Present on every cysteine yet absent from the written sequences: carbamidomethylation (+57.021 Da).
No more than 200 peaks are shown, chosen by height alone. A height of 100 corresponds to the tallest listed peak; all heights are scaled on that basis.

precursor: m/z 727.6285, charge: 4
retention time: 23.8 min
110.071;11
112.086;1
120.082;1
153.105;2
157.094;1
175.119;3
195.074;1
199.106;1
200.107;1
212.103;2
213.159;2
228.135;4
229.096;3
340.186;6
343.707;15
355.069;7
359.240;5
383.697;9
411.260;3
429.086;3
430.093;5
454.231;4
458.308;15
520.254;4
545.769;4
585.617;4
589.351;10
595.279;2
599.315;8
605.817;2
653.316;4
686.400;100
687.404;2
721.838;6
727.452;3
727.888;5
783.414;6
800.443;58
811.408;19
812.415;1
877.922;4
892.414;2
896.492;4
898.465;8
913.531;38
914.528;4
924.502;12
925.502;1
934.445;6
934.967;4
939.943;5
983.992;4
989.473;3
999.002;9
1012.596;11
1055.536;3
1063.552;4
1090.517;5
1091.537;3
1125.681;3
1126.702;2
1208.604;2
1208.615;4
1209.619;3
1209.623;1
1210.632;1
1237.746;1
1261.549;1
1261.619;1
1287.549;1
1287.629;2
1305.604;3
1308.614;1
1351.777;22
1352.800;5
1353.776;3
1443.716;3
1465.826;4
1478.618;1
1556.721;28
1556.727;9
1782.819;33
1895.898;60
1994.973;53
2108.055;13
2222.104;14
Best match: HNRPEIEVDNTHNPELVLNPMVIAR
Est. probability: 0.99
Other candidates: -
Modifications: none | Theoretical neutral mass: 2906.4821 Da | Precursor error: +1.0 ppm | Intensity explained: 75% | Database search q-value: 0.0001 | Measured neutral mass: 2906.485 Da | Residues the ladder does not order: H1-E5, I6-D9, N10-T11, P14-E15, I23-A24
Ions assigned:
175.119	y1
359.240	y3
458.308	y4
589.351	y5
686.400	y6
343.707	y6^2
800.443	y7
913.531	y8
1012.596	y9
1125.681	y10
1351.777	y12
1465.826	y13
212.103	b5^3
1090.517	b9
545.769	b9^2
1305.604	b11
653.316	b11^2
721.838	b12^2
1556.721	b13
1782.819	b15
1895.898	b16
1994.973	b17
2108.055	b18
2222.104	b19
783.414	y7-NH3
896.492	y8-NH3
939.943	b16-NH3^2
989.473	b17-NH3^2
213.159	internal LV
228.135	internal LN
340.186	internal PEI
454.231	internal NPEL
110.071	immonium H
112.086	immonium R-NH3
687.404	y6 iso1
914.528	y8 iso1

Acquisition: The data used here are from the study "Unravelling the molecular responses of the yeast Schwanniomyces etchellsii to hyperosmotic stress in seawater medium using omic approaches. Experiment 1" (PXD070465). The sample: organism: Schwanniomyces etchellsii; strain: CECT 11406; material: yeast cells. Proteolytic enzyme: trypsin. Data acquired on TripleTOF 6600+.